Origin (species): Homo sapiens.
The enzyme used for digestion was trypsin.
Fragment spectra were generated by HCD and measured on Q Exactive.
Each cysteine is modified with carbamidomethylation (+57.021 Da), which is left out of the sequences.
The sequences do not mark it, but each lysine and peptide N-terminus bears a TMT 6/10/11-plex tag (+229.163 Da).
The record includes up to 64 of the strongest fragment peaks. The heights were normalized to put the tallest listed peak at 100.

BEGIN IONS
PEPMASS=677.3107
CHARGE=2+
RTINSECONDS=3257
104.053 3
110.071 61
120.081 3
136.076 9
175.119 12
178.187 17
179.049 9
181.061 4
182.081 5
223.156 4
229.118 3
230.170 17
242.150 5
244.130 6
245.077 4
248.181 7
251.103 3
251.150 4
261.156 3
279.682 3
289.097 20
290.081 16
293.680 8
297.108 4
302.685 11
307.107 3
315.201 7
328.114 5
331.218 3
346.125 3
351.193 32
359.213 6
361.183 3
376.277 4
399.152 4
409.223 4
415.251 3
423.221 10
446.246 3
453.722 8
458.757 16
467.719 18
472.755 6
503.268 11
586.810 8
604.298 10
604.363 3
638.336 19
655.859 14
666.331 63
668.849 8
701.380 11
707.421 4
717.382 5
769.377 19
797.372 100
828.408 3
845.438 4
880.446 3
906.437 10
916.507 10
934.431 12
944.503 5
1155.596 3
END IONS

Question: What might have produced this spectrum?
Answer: ESGYMHIQC
Assignment confidence: firm, 99%

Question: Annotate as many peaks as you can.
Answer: {"y1": 179.05, "y2": 307.11, "b1": 359.21, "b2": 446.25, "b3": 503.27, "b4": 666.33, "b5": 797.37, "b6": 934.43, "b6 2+": 467.72, "y2-H2O": 289.10, "y2-NH3": 290.08, "a1": 331.22, "a4": 638.34, "a5": 769.38, "a6": 906.44, "int HI-CO": 223.16, "int IQ": 242.15, "int HI": 251.15, "Imm-M": 104.05, "Imm-H": 110.07, "Imm-Y": 136.08, "cleaved tag": 230.17}